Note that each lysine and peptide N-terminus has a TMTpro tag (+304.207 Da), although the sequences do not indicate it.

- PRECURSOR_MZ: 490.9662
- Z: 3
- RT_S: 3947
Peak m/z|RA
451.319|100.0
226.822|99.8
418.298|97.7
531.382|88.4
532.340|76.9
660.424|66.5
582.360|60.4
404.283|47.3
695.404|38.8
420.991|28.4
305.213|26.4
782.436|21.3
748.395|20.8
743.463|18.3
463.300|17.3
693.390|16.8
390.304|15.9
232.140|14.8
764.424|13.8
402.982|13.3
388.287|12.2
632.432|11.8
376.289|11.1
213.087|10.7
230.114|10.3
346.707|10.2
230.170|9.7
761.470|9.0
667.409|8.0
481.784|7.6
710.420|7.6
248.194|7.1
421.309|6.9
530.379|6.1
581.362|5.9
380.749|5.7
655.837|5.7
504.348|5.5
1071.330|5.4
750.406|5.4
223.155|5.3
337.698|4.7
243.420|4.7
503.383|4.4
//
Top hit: LLETQMK
Estimated confidence: firm, 99%
Modifications: only the fixed ones
Formula: C53[13C]14H117N11[15N]4O18S
Mass error: -0.3 ppm
Explained intensity: 50%
From protein: Metallopeptidase (Bd3547, Q6MHJ4)
Species: Bdellovibrio bacteriovorus
Precursor neutral mass: 1469.877 Da
Residues the ladder does not order: none
Ions assigned:
y1	451.319
y2	582.360
y3	710.420
b1	418.298
b2	531.382
b3	660.424
b4	761.470
y3-NH3	693.390
b4-H2O	743.463
a1	390.304
a2	503.383
a3	632.432
internal TQ	230.114
cleaved tag	305.213

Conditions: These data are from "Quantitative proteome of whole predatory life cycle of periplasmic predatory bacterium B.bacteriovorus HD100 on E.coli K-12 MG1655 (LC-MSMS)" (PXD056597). Species sampled: Bdellovibrio bacteriovorus HD100. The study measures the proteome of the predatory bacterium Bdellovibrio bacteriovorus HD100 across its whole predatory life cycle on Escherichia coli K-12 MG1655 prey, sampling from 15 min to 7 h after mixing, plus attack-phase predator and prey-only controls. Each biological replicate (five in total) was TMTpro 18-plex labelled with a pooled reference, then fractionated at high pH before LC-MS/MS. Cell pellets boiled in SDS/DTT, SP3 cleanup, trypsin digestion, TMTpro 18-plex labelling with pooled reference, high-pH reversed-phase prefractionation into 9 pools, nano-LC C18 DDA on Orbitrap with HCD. Sample details: strain: HD100 and K-12 MG1655; material: cell pellet; genotype: wild type; medium: Ca/HEPES buffer. Proteins were subjected to digestion with trypsin. The instrument in this experiment was Orbitrap Fusion Lumos.